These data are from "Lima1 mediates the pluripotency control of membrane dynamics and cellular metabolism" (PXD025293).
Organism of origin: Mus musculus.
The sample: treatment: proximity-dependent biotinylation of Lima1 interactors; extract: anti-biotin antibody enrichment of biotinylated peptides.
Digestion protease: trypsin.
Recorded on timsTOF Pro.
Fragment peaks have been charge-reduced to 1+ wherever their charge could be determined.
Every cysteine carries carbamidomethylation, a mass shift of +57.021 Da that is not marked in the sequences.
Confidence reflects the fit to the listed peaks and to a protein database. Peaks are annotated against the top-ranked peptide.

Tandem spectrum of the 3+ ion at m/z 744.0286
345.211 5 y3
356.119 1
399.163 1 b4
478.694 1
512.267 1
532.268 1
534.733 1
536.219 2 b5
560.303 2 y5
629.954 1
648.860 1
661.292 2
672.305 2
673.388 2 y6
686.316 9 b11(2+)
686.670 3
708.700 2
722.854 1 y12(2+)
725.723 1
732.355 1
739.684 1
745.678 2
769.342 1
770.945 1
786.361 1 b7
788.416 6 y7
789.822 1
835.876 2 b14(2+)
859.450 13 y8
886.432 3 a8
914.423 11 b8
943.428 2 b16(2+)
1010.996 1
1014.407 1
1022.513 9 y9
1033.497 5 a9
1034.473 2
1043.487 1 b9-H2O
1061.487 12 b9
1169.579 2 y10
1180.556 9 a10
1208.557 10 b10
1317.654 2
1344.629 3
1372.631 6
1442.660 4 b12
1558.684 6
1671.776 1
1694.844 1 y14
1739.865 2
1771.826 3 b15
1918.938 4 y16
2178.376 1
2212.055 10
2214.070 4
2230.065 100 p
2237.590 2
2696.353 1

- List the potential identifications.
    SSHSHHLQFFYADLTNPTK [99%]

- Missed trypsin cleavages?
  None were missed.

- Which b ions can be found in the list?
  b4, b5, b7, b8, b9, b10, b11, b12, b14, b15 and b16.

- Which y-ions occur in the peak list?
  y3, y5, y6, y7, y8, y9, y10, y12, y14 and y16.

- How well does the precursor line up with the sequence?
  The m/z should be 744.0274 in theory, so the error is +1.6 ppm.